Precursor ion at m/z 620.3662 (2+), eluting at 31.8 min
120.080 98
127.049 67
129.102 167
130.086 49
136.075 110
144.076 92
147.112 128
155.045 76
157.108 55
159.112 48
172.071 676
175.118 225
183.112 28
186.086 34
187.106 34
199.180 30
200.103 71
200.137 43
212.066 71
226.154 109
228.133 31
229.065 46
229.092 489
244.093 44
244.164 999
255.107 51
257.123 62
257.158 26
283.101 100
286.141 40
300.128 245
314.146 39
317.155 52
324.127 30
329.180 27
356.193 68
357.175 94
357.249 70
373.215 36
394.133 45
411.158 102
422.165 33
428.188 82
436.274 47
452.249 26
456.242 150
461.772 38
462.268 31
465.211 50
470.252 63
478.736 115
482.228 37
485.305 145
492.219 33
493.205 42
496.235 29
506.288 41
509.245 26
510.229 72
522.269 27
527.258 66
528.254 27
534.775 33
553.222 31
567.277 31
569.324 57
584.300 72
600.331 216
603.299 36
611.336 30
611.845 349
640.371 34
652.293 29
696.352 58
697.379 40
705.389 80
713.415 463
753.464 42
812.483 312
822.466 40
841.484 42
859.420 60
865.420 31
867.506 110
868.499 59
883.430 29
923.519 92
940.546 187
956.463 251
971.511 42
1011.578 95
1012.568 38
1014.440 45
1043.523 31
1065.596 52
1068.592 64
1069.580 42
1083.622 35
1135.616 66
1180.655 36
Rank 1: RLELQLNPTR
Estimated confidence: 0.90
Modifications: none
Chemical formula: C53H94N18O16
Theoretical neutral mass: 1238.7095 Da
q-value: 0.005
Protein match: PIH1 N-terminal domain-containing protein (CELE_F32D8.4, Q19965)
Position in protein: 238-247
Organism: Caenorhabditis elegans
Precursor neutral mass: 1238.718 Da
Ions assigned: 157.108 [y1-18], 175.118 [y1], 356.193 [y3-17], 373.215 [y3], 600.331 [y5], 611.845 [p-17^2], 640.371 [b5], 753.464 [b6], 841.484 [y7], 867.506 [b7], 1065.596 [b9], 1083.622 [y9]

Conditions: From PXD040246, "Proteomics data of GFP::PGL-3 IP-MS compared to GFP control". Taxon: Caenorhabditis elegans. Recorded for this sample: material: embryos; treatment: heat stress (26 °C); extract: GFP-Trap immunoprecipitation. Enzymatic digestion was performed using trypsin. Mass spectrometer: Orbitrap Exploris 480. Fragmentation method: HCD.